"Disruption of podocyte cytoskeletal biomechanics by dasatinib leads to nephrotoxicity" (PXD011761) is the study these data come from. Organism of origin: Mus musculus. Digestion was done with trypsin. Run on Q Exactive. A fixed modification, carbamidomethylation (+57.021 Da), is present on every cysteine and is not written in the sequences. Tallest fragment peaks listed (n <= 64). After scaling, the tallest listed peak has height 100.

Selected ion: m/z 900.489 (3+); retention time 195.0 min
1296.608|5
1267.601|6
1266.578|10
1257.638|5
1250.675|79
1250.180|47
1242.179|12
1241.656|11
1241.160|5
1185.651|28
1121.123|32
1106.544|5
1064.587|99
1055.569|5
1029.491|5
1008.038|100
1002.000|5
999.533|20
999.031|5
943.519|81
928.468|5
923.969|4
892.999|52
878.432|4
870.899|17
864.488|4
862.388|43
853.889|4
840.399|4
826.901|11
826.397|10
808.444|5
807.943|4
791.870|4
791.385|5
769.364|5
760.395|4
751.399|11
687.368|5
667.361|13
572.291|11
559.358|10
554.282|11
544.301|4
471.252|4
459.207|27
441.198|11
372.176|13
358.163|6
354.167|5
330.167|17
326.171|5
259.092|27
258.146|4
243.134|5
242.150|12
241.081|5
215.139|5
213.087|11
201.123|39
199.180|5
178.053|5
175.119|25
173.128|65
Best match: TVEELLETGLIQVATREEELSAIR, probability 99%
PTMs: none
Explained intensity: 82%
Source protein: Kinectin (Ktn1, Q61595)
Location: 749-772
Organism: Mus musculus
Observed mass: 2698.445 Da
Residues the ladder does not order: T1-V2, V13-E19, L20-I23
Peak annotations: 173.128 a2; 175.119 y1; 201.123 b2; 215.139 internal EL-CO; 241.081 internal EE-H2O; 242.150 internal IQ; 243.134 internal EL; 259.092 internal EE; 330.167 b3; 354.167 internal EEL-H2O; 358.163 internal VEE; 372.176 internal EEL; 441.198 b4-H2O; 459.207 b4; 544.301 a5; 554.282 b5-H2O; 559.358 y5; 572.291 b5; 667.361 b6-H2O; 687.368 y12²⁺; 751.399 y13²⁺; 807.943 y14²⁺; 808.444 y14²⁺+i; 864.488 y15²⁺; 892.999 y16²⁺; 928.468 y8-H2O; 943.519 y17²⁺; 999.031 y18-H2O²⁺; 999.533 y18-NH3²⁺; 1008.038 y18²⁺; 1055.569 y19-H2O²⁺; 1064.587 y19²⁺; 1121.123 y20²⁺; 1185.651 y21²⁺; 1241.160 y22-H2O²⁺; 1241.656 y22-NH3²⁺; 1250.180 y22²⁺; 1250.675 y22²⁺+i; 1257.638 y11-NH3